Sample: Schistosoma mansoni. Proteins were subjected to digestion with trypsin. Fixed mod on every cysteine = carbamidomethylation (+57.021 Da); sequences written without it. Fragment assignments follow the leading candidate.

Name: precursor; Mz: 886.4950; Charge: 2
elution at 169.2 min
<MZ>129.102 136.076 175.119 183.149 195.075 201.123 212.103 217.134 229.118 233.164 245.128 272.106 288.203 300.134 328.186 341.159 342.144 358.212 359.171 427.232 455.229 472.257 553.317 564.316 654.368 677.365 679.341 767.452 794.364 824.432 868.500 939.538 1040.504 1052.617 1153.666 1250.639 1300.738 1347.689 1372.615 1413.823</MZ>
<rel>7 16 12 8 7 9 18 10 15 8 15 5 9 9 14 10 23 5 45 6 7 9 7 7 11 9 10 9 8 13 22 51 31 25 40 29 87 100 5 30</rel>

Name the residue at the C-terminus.
The residue is arginine (R).

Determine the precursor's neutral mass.
1770.975 Da [(m/z − 1.00728) × 2].

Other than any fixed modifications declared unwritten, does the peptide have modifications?
No, nothing to report.

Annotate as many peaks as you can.
y1 (175.119), b2-NH3 (195.075), b2 (212.103), internal-PF-CO (217.134), internal-PF (245.128), y2 (288.203), b3-H2O (341.159), b3-NH3 (342.144), internal-PFI (358.212), b3 (359.171), b4-NH3 (455.229), b4 (472.257), y5 (553.317), y6 (654.368), y7 (767.452), y8 (868.500), y9 (939.538), y10 (1052.617), y11 (1153.666), y12 (1300.738), y13 (1413.823)

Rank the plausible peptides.
* NPFIFTIATLTGHAIR [high]